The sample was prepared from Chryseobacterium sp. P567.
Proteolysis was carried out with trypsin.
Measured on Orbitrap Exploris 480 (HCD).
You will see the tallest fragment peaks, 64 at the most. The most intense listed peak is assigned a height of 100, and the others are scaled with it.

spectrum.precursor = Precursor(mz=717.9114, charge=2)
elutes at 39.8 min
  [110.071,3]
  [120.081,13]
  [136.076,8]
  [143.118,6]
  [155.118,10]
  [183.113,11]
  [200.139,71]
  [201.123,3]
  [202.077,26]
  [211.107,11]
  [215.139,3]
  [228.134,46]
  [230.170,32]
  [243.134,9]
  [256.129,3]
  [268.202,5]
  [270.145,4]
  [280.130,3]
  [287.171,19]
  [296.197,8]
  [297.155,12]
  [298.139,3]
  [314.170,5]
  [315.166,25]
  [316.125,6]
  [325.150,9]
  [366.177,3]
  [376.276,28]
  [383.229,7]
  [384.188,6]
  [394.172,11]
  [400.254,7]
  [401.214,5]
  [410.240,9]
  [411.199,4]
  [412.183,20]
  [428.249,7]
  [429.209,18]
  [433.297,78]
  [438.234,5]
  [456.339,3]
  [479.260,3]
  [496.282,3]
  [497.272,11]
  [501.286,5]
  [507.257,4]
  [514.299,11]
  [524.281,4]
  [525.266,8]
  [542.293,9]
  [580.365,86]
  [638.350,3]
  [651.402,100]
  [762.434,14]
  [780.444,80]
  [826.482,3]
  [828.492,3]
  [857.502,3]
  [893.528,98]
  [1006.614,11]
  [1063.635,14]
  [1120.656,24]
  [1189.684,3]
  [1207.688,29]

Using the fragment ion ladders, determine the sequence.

The precursor is at m/z 717.9114, its charge is 2+, and its neutral mass is 1433.808 Da.

We read the y series from the C-terminus, starting from water plus a proton (19.018):
y1 376.276: +357.258 = K(+229.16)
y2 433.297: +57.021 = G
y3 580.365: +147.068 = F
y4 651.402: +71.037 = A
y5 780.444: +129.042 = E
y6 893.528: +113.084 = L/I
y7 1006.614: +113.086 = L/I
y8 1063.635: +57.021 = G
y9 1120.656: +57.021 = G
y10 1207.688: +87.032 = S
What remains between the final y ion and the whole peptide (MH+)? 227.13 = perhaps A + R, or L/I + N, or Q + V (order unknown)

Here is the b series, read from the N-terminus and starting from a proton (1.007):
b2 228.134: +227.127 = perhaps A + R, or L/I + N, or Q + V (order unknown)
b3 315.166: +87.032 = S
b(n) 429.209: +114.043 = possibly N, or G + G
b(n) 542.293: +113.084 = L/I

That gives {227.127}SGGLLEAFGK[TMT6plex]; these steps do not settle the rest. Leu and Ile weigh the same, so both are written L.

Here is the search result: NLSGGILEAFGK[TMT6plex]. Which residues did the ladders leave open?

227.127 Da is NL, whose residues add up to 227.127.
Peptide mass: 1433.808 Da (calculated).

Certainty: confident
Peak labels: 120.081: imm. F, 183.113: int. LS-H2O, 200.139: a2, 201.123: int. LS, 211.107: b2-NH3, 215.139: int. LE-CO, 228.134: b2, 230.170: whole tag, 243.134: int. LE, 287.171: a3, 297.155: b3-H2O, 298.139: b3-NH3, 314.170: int. LEA, 315.166: b3, 376.276: y1, 401.214: a5, 411.199: b5-H2O, 412.183: b5-NH3, 429.209: b5, 433.297: y2, 514.299: a6, 524.281: b6-H2O, 525.266: b6-NH3, 542.293: b6, 580.365: y3, 638.350: b7-NH3, 651.402: y4, 762.434: y5-H2O, 780.444: y5, 893.528: y6, 1006.614: y7, 1063.635: y8, 1120.656: y9, 1189.684: y10-H2O, 1207.688: y10